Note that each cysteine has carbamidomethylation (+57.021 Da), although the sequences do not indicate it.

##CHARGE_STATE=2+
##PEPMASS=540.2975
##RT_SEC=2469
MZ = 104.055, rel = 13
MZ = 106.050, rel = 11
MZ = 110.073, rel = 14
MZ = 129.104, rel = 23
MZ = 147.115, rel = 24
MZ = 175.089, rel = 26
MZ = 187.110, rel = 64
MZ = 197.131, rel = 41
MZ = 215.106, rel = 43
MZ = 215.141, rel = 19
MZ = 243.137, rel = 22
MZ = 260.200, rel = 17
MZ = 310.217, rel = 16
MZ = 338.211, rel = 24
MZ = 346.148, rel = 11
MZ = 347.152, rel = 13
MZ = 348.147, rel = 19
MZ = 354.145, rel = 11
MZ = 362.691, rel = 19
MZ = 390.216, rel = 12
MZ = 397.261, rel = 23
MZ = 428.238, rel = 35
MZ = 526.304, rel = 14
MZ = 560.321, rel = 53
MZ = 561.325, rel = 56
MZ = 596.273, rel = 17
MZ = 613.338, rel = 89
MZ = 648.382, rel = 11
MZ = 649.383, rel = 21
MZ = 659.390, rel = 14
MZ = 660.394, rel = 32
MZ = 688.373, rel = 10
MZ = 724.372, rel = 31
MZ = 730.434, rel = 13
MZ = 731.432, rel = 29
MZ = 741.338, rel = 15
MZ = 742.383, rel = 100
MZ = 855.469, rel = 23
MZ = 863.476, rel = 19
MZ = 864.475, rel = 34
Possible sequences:
  [Gln->pyro-Glu]-QIIESEHLK (0.99)
Mods: cyclisation to pyroglutamate on the N-terminus
Share of listed intensity explained: 50%
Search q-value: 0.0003
Observed mass: 1078.580 Da
Assigned peaks:
110.07	H immonium
129.10	y1-H2O
147.12	y1
197.13	a2
215.14	internal IE-CO
243.14	internal IE
260.20	y2
310.22	a3
338.21	b3
354.15	internal SEH
362.69	y6-H2O++
397.26	y3
428.24	y7++
526.30	y4
613.34	y5
724.37	y6-H2O
742.38	y6
855.47	y7

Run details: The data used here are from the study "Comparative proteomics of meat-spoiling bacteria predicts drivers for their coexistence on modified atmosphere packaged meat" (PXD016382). Sample details: material: bacterial cells; medium: meat simulation medium; time: exponential growth phase. Protease: trypsin. Spectra from Q Exactive HF-X, fragmentation method HCD.